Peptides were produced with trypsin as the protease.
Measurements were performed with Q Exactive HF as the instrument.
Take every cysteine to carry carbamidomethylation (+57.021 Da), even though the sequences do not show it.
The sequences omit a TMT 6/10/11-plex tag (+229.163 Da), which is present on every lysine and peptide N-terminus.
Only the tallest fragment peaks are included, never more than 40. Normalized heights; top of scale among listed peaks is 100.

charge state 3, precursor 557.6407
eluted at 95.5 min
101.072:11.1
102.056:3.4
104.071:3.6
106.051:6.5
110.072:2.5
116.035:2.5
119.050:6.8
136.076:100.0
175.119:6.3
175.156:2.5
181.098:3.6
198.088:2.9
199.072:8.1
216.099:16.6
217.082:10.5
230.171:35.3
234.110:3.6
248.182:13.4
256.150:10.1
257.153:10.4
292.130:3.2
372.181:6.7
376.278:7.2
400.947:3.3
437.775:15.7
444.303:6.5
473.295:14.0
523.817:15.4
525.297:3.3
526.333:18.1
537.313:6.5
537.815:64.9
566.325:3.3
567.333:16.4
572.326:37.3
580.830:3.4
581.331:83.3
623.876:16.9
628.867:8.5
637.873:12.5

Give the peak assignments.
106.05	y1
234.11	y2
437.78	b4^2
473.30	b5^2
537.82	b6^2
581.33	b7^2
637.87	b8^2
216.10	y2-H2O
217.08	y2-NH3
572.33	b7-H2O^2
628.87	b8-H2O^2
292.13	int(YQ)
101.07	imm. Q
102.06	imm. E
136.08	imm. Y
230.17	whole tag

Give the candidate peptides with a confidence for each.
#1 SKAEAESLYQS, probability 99%

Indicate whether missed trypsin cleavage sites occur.
1 found, after K2.